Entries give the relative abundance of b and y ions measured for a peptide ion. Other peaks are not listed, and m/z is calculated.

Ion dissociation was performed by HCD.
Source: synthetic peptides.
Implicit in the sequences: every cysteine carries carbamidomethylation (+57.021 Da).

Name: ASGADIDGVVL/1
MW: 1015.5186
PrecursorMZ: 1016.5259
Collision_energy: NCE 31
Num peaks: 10
159.08 100 b2
216.10 170 b3
231.17 130 y2
287.14 170 b4
402.16 999 b5
515.25 450 b6
630.27 360 b7
687.29 460 b8
786.36 579 b9
885.43 90 b10

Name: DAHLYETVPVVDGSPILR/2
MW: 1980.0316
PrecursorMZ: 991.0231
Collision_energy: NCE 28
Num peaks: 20
175.12 50 y1
324.13 699 b3
437.21 519 b4
498.34 50 y4
600.28 230 b5
642.39 230 y6
729.32 230 b6
757.42 70 y7
830.37 150 b7
856.49 50 y8
897.99 160 y16^2
929.44 190 b8
933.51 80 y17^2
955.56 20 y9
1052.61 999 y10
1125.56 10 b10
1151.68 120 y11
1252.73 160 y12
1381.77 110 y13
1544.83 40 y14

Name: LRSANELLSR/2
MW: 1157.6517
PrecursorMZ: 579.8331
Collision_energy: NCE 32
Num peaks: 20
175.12 519 y1
262.15 130 y2
270.19 200 b2
336.18 80 b6^2
357.22 60 b3
375.24 100 y3
392.72 50 b7^2
449.26 10 b8^2
488.32 370 y4
492.78 10 b9^2
523.29 140 y9^2
542.30 80 b5
617.36 90 y5
671.35 539 b6
731.40 160 y6
784.43 440 b7
802.44 200 y7
889.47 999 y8
897.52 290 b8
984.55 260 b9

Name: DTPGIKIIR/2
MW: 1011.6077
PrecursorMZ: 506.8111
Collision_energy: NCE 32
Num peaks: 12
175.12 30 y1
217.08 50 b2
288.20 10 y2
350.25 40 y6^2
371.16 10 b4
398.77 999 y7^2
401.29 50 y3
449.30 80 y8^2
529.38 90 y4
642.47 30 y5
699.49 80 y6
796.54 160 y7

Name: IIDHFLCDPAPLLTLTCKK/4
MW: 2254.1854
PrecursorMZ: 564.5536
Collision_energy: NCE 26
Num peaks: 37
147.11 45 y1
227.18 164 b2
358.55 89 y9^3
370.21 30 b6^2
375.71 89 y6^2
414.58 268 y11^3
432.25 45 y7^2
435.24 30 y3
450.23 60 b7^2
479.26 45 b4
506.27 45 y13^3
507.74 239 b8^2
536.29 60 y4
537.32 820 y9^2
543.96 30 y14^3
556.27 75 b9^2
572.84 104 y10^2
591.78 60 b10^2
621.37 999 y11^2
626.33 134 b5
638.67 45 y16^3
649.37 60 y5
677.01 447 y17^3
678.88 268 y12^2
696.85 30 b12^2
714.71 567 y18^3
739.41 209 b6
750.42 164 y6
758.90 239 y13^2
815.44 60 y14^2
863.50 179 y7
888.97 60 y15^2
899.44 30 b7
976.59 45 y8
1014.47 224 b8
1073.64 149 y9
1182.56 60 b10

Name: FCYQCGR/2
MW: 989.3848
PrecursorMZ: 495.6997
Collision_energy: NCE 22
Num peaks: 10
232.14 40 y2
308.11 519 b2
342.15 30 y5^2
392.17 110 y3
422.17 240 y6^2
471.17 60 b3
520.23 210 y4
599.23 30 b4
683.29 999 y5
843.32 130 y6

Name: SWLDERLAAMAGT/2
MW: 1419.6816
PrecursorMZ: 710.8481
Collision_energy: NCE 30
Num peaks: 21
120.07 360 y1
177.09 230 y2
248.12 70 y3
274.12 929 b2
379.16 90 y4
387.20 60 b3
450.20 50 y5
450.73 60 b7^2
486.25 170 b8^2
502.23 40 b4
521.77 270 b9^2
787.37 140 b6
790.42 70 y8
900.46 150 b7
919.47 190 y9
971.49 480 b8
1042.53 999 b9
1147.58 430 y11
1173.57 709 b10
1244.61 350 b11
1301.63 80 b12

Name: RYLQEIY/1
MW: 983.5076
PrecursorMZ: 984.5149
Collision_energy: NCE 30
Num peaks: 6
295.17 30 y2
320.17 150 b2
433.26 130 b3
561.31 130 b4
690.36 999 b5
803.44 490 b6